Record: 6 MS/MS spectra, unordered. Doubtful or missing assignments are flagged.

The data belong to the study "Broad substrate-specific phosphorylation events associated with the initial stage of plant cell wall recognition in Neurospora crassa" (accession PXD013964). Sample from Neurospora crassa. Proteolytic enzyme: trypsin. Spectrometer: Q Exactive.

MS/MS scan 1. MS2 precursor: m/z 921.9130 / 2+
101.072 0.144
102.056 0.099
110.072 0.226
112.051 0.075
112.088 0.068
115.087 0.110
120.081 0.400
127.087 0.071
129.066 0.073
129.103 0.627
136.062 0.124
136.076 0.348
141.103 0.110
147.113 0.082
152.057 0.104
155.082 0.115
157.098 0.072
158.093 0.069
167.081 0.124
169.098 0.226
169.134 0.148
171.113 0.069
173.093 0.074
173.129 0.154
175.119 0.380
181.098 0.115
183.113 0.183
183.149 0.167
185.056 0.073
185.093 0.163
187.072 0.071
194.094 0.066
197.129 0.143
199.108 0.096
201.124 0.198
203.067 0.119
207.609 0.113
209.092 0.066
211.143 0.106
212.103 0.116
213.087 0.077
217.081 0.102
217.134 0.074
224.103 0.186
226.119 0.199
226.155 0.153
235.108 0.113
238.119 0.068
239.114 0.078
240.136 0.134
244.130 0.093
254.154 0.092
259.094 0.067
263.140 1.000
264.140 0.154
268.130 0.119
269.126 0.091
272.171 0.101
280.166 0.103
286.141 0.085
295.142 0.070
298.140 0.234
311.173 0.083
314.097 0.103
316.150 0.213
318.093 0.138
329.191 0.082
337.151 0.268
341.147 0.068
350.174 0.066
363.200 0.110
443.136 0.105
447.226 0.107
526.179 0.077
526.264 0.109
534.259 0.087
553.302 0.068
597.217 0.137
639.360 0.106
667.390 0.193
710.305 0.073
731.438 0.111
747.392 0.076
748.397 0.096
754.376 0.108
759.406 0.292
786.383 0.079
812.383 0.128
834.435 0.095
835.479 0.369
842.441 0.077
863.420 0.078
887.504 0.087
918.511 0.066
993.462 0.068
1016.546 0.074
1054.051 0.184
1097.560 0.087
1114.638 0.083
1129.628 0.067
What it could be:
* [-17.0265]-QPQLS[+79.9663]ETEIDIYTSR, fairly confident
Peak annotations: 101.072 (immonium Q) | 102.056 (immonium E) | 112.088 (immonium R-NH3) | 136.076 (immonium Y) | 158.093 (y1-NH3) | 175.119 (y1) | 181.098 (a2) | 209.092 (b2) | 337.151 (b3) | 363.200 (y3) | 526.264 (y4) | 754.376 (y6) | 1097.560 (y9)

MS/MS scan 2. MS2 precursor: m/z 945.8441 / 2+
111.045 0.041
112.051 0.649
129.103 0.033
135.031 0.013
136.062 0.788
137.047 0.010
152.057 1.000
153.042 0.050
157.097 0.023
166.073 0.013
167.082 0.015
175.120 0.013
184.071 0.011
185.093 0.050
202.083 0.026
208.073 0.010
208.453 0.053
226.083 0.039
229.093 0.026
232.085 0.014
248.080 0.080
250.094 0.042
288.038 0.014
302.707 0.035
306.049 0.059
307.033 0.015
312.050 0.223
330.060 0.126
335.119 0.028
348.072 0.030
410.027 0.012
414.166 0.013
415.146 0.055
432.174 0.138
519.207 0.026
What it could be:
* NNSGGNGDQYS[+79.9663]PTSPSND, tentative
* NNSGGNGDQYSPTS[+79.9663]PSND, doubtful
Peak annotations (top candidate): 229.093 (b2) | 335.119 (y3) | 414.166 (y4-H2O) | 415.146 (y4-NH3) | 432.174 (y4) | 519.207 (y5)

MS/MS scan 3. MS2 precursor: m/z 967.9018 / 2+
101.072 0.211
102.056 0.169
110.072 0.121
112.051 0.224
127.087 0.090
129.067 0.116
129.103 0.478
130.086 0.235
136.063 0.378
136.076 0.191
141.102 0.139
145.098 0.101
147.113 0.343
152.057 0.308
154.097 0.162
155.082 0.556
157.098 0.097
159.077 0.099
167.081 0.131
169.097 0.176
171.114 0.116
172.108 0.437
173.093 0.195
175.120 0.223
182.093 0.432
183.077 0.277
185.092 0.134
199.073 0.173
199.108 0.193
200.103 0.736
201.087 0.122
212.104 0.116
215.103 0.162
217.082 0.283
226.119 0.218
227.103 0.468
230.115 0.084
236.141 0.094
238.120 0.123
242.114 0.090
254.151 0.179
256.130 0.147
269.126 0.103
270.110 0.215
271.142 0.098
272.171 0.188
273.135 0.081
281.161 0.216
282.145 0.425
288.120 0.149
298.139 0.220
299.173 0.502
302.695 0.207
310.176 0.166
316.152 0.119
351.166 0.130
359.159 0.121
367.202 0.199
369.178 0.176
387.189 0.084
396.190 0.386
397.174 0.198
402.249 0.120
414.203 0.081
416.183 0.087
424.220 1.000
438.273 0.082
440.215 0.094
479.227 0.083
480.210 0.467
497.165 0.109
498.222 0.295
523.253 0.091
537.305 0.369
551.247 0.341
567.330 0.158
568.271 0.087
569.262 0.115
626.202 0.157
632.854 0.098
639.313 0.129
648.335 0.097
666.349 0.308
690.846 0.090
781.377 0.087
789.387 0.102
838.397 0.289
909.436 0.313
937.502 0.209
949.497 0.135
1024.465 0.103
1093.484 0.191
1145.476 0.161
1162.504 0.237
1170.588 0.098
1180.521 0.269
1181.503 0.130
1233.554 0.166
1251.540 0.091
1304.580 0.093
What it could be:
* QAVDTAASS[+79.9663]DAGDEIGGYK, leaning
* QAVDTAAS[+79.9663]SDAGDEIGGYK, doubtful
Peak annotations (top candidate): 101.072 (a1) | 102.056 (immonium E) | 129.067 (int AG) | 129.103 (y1-H2O) | 130.086 (y1-NH3) | 136.076 (immonium Y) | 145.098 (int TA-CO) | 147.113 (y1) | 155.082 (int TA-H2O) | 159.077 (int AS) | 171.114 (int AV) | 172.108 (a2) | 173.093 (int TA) | 182.093 (b2-H2O) | 183.077 (b2-NH3) | 199.073 (int DT-H2O) | 200.103 (b2) | 212.104 (int AAS-H2O) | 215.103 (int VD) | 217.082 (int DT) | 230.115 (int AAS) | 270.110 (int DTA-H2O) | 281.161 (b3-H2O) | 282.145 (b3-NH3) | 288.120 (int DTA) | 298.139 (int VDT-H2O) | 299.173 (b3) | 310.176 (y2) | 316.152 (int VDT) | 359.159 (int DTAA) | 367.202 (y3) | 387.189 (int AVDT) | 396.190 (b4-H2O) | 397.174 (b4-NH3) | 414.203 (b4) | 424.220 (y4) | 498.222 (b5-NH3) | 537.305 (y5) | 568.271 (b6-H2O) | 569.262 (b6-NH3) | 639.313 (b7-H2O) | 648.335 (y6-H2O) | 666.349 (y6) | 781.377 (y7) | 838.397 (y8) | 909.436 (y9) | 1024.465 (y10) | 1093.484 (y11-H3PO4) | 1180.521 (y12-H3PO4)

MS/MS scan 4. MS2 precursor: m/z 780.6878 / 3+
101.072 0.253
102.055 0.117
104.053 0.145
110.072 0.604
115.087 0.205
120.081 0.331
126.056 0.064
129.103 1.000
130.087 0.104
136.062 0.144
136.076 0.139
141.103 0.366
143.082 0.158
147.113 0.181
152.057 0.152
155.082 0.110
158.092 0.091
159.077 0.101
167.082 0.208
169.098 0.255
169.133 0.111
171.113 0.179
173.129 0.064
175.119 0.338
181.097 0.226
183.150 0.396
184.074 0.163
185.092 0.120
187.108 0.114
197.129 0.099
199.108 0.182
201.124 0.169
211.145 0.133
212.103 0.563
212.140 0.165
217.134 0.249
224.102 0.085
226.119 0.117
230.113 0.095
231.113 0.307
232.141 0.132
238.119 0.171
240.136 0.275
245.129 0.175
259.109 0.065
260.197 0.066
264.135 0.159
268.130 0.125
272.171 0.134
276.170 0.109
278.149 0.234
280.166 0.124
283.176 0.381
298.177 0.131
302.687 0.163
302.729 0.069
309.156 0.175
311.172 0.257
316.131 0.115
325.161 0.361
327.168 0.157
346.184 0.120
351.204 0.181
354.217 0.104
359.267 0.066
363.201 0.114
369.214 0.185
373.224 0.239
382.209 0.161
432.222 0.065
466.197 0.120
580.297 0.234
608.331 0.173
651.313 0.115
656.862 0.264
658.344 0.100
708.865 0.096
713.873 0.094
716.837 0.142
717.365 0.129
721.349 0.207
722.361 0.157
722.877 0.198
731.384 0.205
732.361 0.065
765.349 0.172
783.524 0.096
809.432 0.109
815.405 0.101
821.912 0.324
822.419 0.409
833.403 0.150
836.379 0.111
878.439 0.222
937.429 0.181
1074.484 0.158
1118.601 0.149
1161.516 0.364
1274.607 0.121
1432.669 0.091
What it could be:
* AASVAS[+79.9663]MPISAISHTDTQESTR, leaning
* AAS[+79.9663]VASMPISAISHTDTQESTR, doubtful
Peak annotations (top candidate): 101.072 (immonium Q) | 102.055 (immonium E) | 104.053 (immonium M) | 110.072 (immonium H) | 115.087 (a2) | 143.082 (b2) | 158.092 (y1-NH3) | 175.119 (y1) | 212.103 (b3-H2O) | 230.113 (b3) | 276.170 (y2) | 280.166 (int PIS-H2O) | 298.177 (int PIS) | 311.172 (b4-H2O) | 363.201 (y3) | 369.214 (int PISA) | 382.209 (b5-H2O) | 716.837 (y13^2) | 721.349 (y6) | 821.912 (y15^2) | 822.419 (y15^2 M+1) | 836.379 (y7) | 937.429 (y8) | 1074.484 (y9) | 1161.516 (y10) | 1274.607 (y11) | 1432.669 (y13)

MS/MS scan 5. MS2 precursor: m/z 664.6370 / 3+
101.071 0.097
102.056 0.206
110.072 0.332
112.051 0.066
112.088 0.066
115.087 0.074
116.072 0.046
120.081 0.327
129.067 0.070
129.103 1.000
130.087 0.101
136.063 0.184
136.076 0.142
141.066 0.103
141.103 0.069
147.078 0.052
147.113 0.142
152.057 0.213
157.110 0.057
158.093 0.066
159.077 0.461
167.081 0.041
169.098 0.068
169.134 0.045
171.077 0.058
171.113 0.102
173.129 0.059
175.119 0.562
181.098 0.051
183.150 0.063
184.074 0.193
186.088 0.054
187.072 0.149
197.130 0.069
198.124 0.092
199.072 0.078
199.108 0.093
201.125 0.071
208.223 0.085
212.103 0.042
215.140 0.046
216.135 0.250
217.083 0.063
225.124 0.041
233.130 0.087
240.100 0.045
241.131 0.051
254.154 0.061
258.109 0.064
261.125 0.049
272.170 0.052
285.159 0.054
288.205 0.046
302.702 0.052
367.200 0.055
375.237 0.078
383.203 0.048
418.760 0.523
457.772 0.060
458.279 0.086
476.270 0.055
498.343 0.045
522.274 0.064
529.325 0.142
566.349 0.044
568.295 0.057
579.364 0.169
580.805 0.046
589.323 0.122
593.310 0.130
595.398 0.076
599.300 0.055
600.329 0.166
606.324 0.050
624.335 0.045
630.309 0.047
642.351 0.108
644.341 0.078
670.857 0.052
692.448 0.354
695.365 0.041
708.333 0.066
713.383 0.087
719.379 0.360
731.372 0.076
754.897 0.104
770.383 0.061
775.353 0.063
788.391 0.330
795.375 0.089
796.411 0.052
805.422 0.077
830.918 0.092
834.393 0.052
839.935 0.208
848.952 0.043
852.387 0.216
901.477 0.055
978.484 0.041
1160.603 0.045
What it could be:
* SSTLS[+79.9663]ALASELGSDAM[+15.9949]SIR, doubtful
* SS[+79.9663]TLSALASELGSDAM[+15.9949]SIR, doubtful
* S[+79.9663]STLSALASELGSDAM[+15.9949]SIR, doubtful
* SSTLSALAS[+79.9663]ELGSDAM[+15.9949]SIR, doubtful
Peak annotations (top candidate): 102.056 (immonium E) | 112.088 (immonium R-NH3) | 147.078 (a2) | 157.110 (y1-H2O) | 158.093 (y1-NH3) | 175.119 (y1) | 258.109 (b3-H2O) | 288.205 (y2) | 375.237 (y3) | 522.274 (y4) | 593.310 (y5) | 642.351 (b7-H3PO4) | 644.341 (y6-CH4SO) | 708.333 (y6) | 713.383 (b8-H3PO4) | 731.372 (y7-CH4SO) | 788.391 (y8-CH4SO) | 795.375 (y7) | 834.393 (y8-H2O) | 852.387 (y8) | 901.477 (y9-CH4SO)

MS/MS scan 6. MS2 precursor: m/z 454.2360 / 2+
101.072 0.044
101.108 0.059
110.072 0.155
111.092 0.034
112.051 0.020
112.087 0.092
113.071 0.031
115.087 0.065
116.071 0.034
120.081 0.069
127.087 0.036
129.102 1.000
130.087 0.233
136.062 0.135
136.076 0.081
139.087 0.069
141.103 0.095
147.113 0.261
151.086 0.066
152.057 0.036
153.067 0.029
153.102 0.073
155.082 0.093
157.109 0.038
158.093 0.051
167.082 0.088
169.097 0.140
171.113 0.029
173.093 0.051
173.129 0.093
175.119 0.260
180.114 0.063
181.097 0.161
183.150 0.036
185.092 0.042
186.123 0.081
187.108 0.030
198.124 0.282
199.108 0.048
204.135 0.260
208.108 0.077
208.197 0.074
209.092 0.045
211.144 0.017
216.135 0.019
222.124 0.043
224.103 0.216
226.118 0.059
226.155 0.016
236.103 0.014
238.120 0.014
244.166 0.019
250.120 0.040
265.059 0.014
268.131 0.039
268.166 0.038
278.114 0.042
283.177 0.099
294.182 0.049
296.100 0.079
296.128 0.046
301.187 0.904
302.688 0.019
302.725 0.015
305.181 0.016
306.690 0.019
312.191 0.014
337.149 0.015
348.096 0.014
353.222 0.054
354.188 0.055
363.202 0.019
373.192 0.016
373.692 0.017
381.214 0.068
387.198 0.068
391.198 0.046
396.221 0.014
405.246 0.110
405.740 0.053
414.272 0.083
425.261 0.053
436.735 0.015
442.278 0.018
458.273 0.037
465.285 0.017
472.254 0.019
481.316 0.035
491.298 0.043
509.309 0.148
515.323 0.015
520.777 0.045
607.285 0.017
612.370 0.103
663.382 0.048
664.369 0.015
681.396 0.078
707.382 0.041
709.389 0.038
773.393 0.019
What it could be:
* KS[+79.9663]PTLPGK, confident
Peak annotations: 101.108 (a1) | 129.102 (y1-H2O) | 130.087 (y1-NH3) | 147.113 (y1) | 186.123 (y2-H2O) | 187.108 (y2-NH3) | 198.124 (b2-H3PO4) | 204.135 (y2) | 268.166 (int LPG) | 283.177 (y3-H2O) | 294.182 (int PTL-H2O) | 296.100 (b2) | 301.187 (y3) | 306.690 (y6^2) | 312.191 (int PTL) | 396.221 (b4-H3PO4) | 405.246 (p-H3PO4^2) | 414.272 (y4) | 509.309 (b5-H3PO4) | 515.323 (y5) | 607.285 (b5) | 612.370 (y6) | 663.382 (b7-H3PO4) | 681.396 (y7-H3PO4)